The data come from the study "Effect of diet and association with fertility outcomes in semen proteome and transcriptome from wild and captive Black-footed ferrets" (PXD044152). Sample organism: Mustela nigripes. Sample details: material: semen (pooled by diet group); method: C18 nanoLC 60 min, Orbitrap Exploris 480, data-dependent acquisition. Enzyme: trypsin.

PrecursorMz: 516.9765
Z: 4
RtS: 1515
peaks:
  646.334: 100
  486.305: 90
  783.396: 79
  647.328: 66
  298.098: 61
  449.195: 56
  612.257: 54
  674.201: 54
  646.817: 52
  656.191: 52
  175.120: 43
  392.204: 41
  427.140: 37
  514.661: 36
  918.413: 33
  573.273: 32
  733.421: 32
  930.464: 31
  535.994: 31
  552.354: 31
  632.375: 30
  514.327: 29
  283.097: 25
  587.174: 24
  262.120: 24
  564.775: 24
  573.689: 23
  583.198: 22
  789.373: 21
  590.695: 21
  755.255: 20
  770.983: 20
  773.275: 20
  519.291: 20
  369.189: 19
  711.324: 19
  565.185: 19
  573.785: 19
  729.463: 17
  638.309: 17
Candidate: C[Carbamidomethyl]HEC[Carbamidomethyl]SVFNTFHC[Carbamidomethyl]PTLR [0.99]
Theoretical neutral mass: 2063.8764 Da; Share of listed intensity explained: 52%; Bonds covered: 10 of 15; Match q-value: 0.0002; Precursor neutral mass: 2063.877 Da
Peak labels: y1 = 175.120, internal FN = 262.120, b2 = 298.098, y6^2 = 392.204, b3 = 427.140, y4 = 486.305, y9-17^2 = 564.775, b4 = 587.174, y10-17^2 = 638.309, y5 = 646.334, y10^2 = 646.817, b5-18 = 656.191, b5 = 674.201, b6 = 773.275, y6 = 783.396, y7 = 930.464